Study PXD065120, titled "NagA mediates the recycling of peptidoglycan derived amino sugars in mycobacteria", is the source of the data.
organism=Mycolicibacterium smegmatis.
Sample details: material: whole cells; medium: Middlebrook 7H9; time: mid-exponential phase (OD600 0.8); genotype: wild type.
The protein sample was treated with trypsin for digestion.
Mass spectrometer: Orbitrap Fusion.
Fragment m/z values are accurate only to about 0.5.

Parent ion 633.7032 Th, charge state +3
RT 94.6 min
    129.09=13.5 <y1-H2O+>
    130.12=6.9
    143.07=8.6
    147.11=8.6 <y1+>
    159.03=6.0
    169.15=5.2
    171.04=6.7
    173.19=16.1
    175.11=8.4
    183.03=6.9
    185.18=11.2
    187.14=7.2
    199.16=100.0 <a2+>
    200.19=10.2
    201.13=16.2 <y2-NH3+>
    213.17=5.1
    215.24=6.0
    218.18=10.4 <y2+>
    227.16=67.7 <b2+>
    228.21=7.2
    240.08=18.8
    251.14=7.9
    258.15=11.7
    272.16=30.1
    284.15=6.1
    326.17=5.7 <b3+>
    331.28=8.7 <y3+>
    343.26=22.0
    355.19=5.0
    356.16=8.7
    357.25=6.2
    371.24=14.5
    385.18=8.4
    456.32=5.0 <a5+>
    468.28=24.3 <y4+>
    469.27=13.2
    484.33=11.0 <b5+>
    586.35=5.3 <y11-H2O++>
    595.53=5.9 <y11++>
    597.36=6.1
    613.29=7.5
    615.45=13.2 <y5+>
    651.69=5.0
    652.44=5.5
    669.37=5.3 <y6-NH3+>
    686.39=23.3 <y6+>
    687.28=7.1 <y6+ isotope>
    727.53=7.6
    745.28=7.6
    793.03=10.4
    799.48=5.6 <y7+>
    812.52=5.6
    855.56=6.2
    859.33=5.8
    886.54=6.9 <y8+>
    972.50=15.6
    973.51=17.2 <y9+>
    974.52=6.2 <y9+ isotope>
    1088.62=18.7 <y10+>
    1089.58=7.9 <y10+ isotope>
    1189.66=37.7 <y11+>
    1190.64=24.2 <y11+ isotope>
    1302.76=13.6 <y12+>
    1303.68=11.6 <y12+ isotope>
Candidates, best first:
  ILVTGIITDSSIAFHIAK	almost certain, 99%
Mods: none
Formula: C88H147N21O25
Calculated mass: 1898.0877 Da
Explained intensity: 58%
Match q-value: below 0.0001
Source protein: Enoyl-[acyl-carrier-protein] reductase [NADH] (inhA, P42829)
Protein's organism: Mycolicibacterium smegmatis
Residues whose order the peaks leave open: T4-G5